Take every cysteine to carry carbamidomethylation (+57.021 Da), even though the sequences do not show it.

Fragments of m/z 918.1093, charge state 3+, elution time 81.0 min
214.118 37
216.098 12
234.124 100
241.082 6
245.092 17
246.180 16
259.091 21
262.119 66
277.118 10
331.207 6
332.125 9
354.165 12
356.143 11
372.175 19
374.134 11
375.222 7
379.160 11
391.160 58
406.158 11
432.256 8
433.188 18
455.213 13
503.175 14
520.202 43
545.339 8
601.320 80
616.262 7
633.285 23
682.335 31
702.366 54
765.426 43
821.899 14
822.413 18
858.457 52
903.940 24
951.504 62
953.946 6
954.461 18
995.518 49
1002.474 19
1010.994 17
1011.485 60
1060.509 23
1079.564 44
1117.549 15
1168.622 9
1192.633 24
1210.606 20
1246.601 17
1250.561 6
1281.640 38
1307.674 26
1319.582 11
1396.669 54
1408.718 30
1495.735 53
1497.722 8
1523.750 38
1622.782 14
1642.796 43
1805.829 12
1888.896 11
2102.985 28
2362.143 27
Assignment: NFEELVNTYFVDASQHGVTPEEVK
Posterior probability: 99%
Alternative assignments: none
Molecular formula: C123H182N30O42
Theoretical neutral mass: 2751.3028 Da
Error: +1.2 ppm
Explained intensity: 67%
Bonds covered: 17 of 23
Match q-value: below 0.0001
Neutral mass: 2751.306 Da
Order not fixed by the main ion series: N1-F2, T8-Y9, S14-Q15, G17-V18, P20-E21, V23-K24
Peak identities: 214.12 internal VN; 216.10 internal NT; 234.12 a2; 241.08 internal EE-H2O; 245.09 b2-NH3; 246.18 y2; 259.09 internal EE; 262.12 b2; 277.12 internal FE; 354.17 internal EEL-H2O; 356.14 internal PEE; 372.18 internal EEL; 374.13 b3-NH3; 375.22 y3; 379.16 internal NTY; 391.16 b3; 406.16 internal FEE; 455.21 internal PEEV; 503.18 b4-NH3; 520.20 b4; 601.32 y5; 616.26 b5-NH3; 633.29 b5; 702.37 y6; 821.90 y15^2+; 858.46 y8; 953.95 y17^2+; 995.52 y9; 1002.47 y18-NH3^2+; 1010.99 y18^2+; 1060.51 y19^2+; 1210.61 y11; 1281.64 y12; 1396.67 y13; 1495.74 y14; 1642.80 y15; 1888.90 y17-H2O; 2102.99 y19-NH3; 2362.14 y21

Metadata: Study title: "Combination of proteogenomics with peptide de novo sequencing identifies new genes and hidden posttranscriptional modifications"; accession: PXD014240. Material from Sordaria macrospora was analysed. The sample: strain: R19027 (wild type); genotype: wild type; genome: PRJNA391581; material: mycelium; time: 7 days; medium: BMM liquid medium; method: trypsin digestion, pH 8. Peptides were produced with trypsin as the protease.